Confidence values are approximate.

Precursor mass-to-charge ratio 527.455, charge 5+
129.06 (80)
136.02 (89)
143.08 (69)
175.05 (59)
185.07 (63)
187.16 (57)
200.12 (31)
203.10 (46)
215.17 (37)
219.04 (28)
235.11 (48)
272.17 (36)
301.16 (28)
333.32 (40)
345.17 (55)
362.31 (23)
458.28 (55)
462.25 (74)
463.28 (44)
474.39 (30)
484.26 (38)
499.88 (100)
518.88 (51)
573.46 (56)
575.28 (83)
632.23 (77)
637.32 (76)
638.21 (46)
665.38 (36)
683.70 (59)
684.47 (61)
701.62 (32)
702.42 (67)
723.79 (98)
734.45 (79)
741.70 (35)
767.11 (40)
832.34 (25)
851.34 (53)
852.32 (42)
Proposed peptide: SMVM[+15.9949]TEAQKESTAYHEAGHAIIGR
Match confidence: moderate
Alternatives: SM[+15.9949]VMTEAQKESTAYHEAGHAIIGR [very low]
Too few site-determining ions to place the modification firmly.
Annotation for the leading candidate:
| m/z | ion |
|---|---|
| 175.05 | y_1 |
| 345.17 | y_3 |
| 458.28 | y_4 |
| 362.31 | y_7^2 |
| 741.70 | y_14^2 |
| 219.04 | b_2 |
| 301.16 | b_3-NH3 |
| 136.02 | Imm-Y |

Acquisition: Proteolysis was carried out with trypsin. Spectra were recorded on Orbitrap Fusion using HCD fragmentation. Fragment m/z values are accurate only to about 0.5.